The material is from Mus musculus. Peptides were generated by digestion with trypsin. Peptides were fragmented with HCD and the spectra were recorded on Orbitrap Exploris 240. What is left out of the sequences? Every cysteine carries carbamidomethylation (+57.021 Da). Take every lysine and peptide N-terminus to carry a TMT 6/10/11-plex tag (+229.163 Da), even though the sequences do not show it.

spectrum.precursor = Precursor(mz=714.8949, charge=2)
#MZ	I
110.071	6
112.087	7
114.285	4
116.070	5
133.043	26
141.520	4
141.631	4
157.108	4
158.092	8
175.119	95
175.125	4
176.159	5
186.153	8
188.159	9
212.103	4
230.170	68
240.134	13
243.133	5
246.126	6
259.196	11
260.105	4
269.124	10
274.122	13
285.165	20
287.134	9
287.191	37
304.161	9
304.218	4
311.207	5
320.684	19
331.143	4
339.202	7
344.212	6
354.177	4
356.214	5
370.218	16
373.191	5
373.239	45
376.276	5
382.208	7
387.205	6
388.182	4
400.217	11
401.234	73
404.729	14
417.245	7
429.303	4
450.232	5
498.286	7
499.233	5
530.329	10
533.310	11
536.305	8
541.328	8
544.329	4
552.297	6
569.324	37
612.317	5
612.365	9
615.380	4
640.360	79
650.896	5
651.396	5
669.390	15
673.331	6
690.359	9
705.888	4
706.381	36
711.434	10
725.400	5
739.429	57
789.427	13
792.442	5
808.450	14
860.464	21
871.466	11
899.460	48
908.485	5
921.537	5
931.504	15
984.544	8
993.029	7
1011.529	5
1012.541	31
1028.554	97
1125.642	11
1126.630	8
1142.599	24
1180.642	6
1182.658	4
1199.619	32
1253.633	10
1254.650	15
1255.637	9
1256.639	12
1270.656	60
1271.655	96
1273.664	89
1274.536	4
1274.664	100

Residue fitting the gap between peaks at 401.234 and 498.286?
A difference of 97.052 is observed; it matches proline (P), residue mass 97.053.

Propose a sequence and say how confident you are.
{"GNPAAVCLLER": "99%"}

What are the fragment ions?
R-NH3 immonium = 112.087; C(cam) immonium = 133.043; y1-H2O = 157.108; y1-NH3 = 158.092; y1 = 175.119; int(NP) = 212.103; whole tag = 230.170; int(PAA) = 240.134; int(LE) = 243.133; int(CL-CO) = 246.126; a1 = 259.196; int(VC) = 260.105; int(CL) = 274.122; y2-NH3 = 287.134; b1 = 287.191; y2 = 304.161; int(AVC) = 331.143; int(PAAV) = 339.202; int(NPAA) = 354.177; int(VCL) = 373.191; a2 = 373.239; int(CLL) = 387.205; y3-NH3 = 400.217; b2 = 401.234; y3 = 417.245; b3 = 498.286; int(PAAVC) = 499.233; y4 = 530.329; a4 = 541.328; b4-NH3 = 552.297; b4 = 569.324; int(PAAVCL) = 612.317; a5 = 612.365; b5 = 640.360; y5-NH3 = 673.331; y5 = 690.359; p-H2O²⁺ = 705.888; p-NH3²⁺ = 706.381; a6 = 711.434; b6 = 739.429; y6 = 789.427; y7 = 860.464; a7 = 871.466; b7 = 899.460; y8 = 931.504; a8 = 984.544; y9-NH3 = 1011.529; b8 = 1012.541; y9 = 1028.554; y10 = 1142.599

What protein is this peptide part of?
Phenazine biosynthesis-like domain-containing protein 1 (Pbld1, Q9DCG6), residues 18 to 28 (other genes whose proteins hold it: 1).

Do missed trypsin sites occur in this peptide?
It has none.

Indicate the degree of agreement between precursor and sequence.
Error in ppm: -0.4 (calculated m/z 714.8952).